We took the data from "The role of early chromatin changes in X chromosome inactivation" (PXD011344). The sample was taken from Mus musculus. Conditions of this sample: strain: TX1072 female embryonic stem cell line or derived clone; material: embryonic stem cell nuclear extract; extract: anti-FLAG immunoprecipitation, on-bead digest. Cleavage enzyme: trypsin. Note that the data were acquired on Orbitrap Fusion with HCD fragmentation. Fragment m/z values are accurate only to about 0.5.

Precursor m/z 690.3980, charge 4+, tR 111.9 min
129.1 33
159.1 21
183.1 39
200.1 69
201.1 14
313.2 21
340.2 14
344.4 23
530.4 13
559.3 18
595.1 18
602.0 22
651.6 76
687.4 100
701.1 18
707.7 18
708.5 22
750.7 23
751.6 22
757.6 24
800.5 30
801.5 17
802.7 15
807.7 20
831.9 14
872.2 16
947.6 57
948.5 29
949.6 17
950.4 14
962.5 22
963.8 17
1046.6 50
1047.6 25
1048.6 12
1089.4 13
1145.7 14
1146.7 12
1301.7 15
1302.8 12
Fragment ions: {"687.4": "y6", "200.1": "b2", "947.6": "y8 or b9", "1046.6": "y9 or b10", "183.1": "b2-NH3", "129.1": "y1-H2O", "800.5": "y7", "344.4": "y6²⁺", "313.2": "b3", "807.7": "b15²⁺", "801.5": "y7+i", "1145.7": "y10", "1146.7": "y10+i"}
Best hit: AQLVVIAHDVDPIELVVFLPALCRK [probable]
Modified residues: none
Formula: C128H212N32O33S
Calculated monoisotopic mass: 2757.5615 Da
Bonds covered: 5 of 24
Protein: Large ribosomal subunit protein eL8 (Rpl7a, P12970)
Precursor neutral mass: 2757.563 Da